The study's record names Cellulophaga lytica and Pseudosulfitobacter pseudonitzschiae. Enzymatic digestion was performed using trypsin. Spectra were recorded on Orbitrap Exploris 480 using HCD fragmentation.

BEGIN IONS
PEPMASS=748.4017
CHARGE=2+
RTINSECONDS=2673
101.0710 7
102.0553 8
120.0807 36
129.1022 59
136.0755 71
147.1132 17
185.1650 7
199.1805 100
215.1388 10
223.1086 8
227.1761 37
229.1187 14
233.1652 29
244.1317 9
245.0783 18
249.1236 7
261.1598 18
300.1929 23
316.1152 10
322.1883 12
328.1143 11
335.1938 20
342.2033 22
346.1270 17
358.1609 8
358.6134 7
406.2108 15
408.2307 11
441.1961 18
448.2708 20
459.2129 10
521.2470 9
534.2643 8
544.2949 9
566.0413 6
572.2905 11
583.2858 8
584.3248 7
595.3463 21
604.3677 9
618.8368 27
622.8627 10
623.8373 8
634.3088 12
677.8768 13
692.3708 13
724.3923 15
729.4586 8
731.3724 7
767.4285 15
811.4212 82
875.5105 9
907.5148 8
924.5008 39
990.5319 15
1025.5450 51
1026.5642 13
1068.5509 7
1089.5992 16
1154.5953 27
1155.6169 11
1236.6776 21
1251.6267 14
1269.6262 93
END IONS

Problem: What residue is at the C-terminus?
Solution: K = lysine.

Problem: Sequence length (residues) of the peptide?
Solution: Number of residues: 13.

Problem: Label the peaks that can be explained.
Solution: 147.1132 is y1 +K, 335.1938 is y3 +TS, 448.2708 is y4 +L, 595.3463 is y5 +F, 724.3923 is y6 +E, 811.4212 is y7 +S, 406.2108 is y7^2, 924.5008 is y8 +I, 1025.5450 is y9 +T, 1154.5953 is y10 +E, 1269.6262 is y11 +D, 227.1761 is b2 +LL, 342.2033 is b3 +D, 572.2905 is b5 +ET, 129.1022 is y1-18, 1251.6267 is y11-18, 199.1805 is a2, 544.2949 is a5, 215.1388 is internal-TI, 229.1187 is internal-LD, 233.1652 is internal-FL-28, 245.0783 is internal-DE, 261.1598 is internal-FL, 328.1143 is internal-DET-18, 346.1270 is internal-DET, 358.1609 is internal-LDE, 459.2129 is internal-LDET, 102.0553 is Imm-E, 120.0807 is Imm-F

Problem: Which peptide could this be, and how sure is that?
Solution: LLDETISEFLTSK
Match confidence: 0.99

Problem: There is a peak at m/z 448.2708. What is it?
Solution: What appears at m/z 448.2708 is y4, namely the last 4 residues (LTSK), charge 1+.

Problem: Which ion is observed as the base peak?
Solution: That peak, m/z 199.1805, is a2: the first 2 residues (LL), charge 1+, minus CO.

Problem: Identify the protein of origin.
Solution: Uncharacterized protein (Celly_3264, F0RF64, Cellulophaga lytica), residues 40 to 52.